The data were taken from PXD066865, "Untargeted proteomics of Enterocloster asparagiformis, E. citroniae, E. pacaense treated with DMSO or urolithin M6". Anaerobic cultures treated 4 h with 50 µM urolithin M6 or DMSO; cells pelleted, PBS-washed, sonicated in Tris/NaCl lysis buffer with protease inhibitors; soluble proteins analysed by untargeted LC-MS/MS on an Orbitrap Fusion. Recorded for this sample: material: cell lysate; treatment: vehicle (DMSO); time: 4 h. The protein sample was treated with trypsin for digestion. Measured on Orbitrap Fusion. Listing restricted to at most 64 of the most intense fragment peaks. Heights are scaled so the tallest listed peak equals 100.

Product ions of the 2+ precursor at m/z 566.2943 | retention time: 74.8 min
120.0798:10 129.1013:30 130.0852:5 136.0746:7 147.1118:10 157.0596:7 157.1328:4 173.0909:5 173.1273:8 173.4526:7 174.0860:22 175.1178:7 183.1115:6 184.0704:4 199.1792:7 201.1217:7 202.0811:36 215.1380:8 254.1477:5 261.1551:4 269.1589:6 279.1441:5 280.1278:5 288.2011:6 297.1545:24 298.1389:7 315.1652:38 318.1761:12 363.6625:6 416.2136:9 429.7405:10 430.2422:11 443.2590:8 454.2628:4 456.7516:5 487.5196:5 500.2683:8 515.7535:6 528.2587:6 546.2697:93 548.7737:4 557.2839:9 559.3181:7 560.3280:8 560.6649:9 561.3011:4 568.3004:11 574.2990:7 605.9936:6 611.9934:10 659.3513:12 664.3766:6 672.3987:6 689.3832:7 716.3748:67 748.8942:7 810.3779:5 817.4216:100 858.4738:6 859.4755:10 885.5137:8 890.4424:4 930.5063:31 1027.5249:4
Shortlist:
1. NSLTGLPMGGGK, 99%
Mods: none; Calculated mass: 1130.5754 Da; Precursor mass error: -1.2 ppm; Matched intensity: 68%; Bond coverage: 8 of 11; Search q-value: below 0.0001; Measured neutral mass: 1130.574 Da; Stretches of unproven order: N1-S2, P7-M8
Matched peaks: 129.10 -> y1-H2O, 130.09 -> y1-NH3, 147.11 -> y1, 173.13 -> SL-CO internal, 174.09 -> a2, 183.11 -> SL-H2O internal, 184.07 -> b2-H2O, 201.12 -> SL internal, 202.08 -> b2, 215.14 -> LT internal, 261.16 -> y3, 297.15 -> b3-H2O, 298.14 -> b3-NH3, 315.17 -> b3, 318.18 -> y4, 416.21 -> b4, 456.75 -> y10-H2O 2+, 500.27 -> y11-H2O 2+, 546.27 -> y6, 557.28 -> precursor-H2O 2+, 659.35 -> y7, 716.37 -> y8, 817.42 -> y9, 930.51 -> y10